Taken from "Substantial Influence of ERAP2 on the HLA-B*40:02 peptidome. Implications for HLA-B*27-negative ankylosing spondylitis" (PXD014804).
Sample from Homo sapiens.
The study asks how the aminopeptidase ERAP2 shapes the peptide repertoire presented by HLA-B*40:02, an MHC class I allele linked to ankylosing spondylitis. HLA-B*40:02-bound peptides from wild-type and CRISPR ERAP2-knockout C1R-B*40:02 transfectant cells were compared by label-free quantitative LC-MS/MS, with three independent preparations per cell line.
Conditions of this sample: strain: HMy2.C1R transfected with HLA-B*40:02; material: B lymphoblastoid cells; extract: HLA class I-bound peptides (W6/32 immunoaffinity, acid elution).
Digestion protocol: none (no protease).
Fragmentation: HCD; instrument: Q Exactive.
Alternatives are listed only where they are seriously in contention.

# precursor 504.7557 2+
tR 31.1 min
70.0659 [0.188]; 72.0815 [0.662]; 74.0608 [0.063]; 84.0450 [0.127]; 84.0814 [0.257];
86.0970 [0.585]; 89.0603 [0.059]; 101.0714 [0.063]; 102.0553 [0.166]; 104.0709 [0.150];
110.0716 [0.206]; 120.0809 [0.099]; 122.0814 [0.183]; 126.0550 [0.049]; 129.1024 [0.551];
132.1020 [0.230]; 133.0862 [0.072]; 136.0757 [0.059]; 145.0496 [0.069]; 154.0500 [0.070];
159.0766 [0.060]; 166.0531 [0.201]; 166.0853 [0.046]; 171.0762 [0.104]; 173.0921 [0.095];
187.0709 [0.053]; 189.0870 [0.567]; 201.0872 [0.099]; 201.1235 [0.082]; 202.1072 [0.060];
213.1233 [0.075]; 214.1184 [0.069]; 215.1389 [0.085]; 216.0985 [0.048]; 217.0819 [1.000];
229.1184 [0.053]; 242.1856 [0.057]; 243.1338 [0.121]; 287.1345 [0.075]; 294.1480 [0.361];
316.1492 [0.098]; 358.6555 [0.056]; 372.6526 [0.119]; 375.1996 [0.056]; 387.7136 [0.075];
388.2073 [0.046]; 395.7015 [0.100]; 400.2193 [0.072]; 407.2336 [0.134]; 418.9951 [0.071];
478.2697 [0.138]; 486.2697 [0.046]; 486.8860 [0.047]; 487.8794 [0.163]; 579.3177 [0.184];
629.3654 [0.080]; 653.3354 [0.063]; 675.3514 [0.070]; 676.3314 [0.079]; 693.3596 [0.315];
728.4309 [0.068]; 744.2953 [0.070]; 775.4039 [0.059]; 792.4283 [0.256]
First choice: SEVNTAIKM(ox) - 0.99
Modified residues: oxidation on M9 | Mass error: +1.1 ppm | Bonds covered: 7 of 8 | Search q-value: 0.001 | Source protein: Ribose-5-phosphate isomerase (RPIA, P49247) | Residues: 269-277 | Taxon: Homo sapiens | Residues the ladder does not order: S1-E2
Peak identities: 72.0815 (V immonium); 74.0608 (T immonium); 84.0450 (E-H2O immonium); 84.0814 (K-NH3 immonium); 86.0970 (L/I immonium); 102.0553 (E immonium); 166.0531 (y1); 173.0921 (int. TA); 189.0870 (a2); 201.1235 (int. EV-CO); 214.1184 (int. VN); 216.0985 (int. NT); 217.0819 (b2); 229.1184 (int. EV); 242.1856 (int. IK); 287.1345 (int. NTA); 294.1480 (y2); 316.1492 (b3); 387.7136 (y7-H2O++); 388.2073 (y7-NH3++); 400.2193 (int. NTAI); 407.2336 (y3); 478.2697 (y4); 579.3177 (y5); 629.3654 (y6-CH4SO); 675.3514 (y6-H2O); 676.3314 (y6-NH3); 693.3596 (y6); 728.4309 (y7-CH4SO); 775.4039 (y7-NH3); 792.4283 (y7)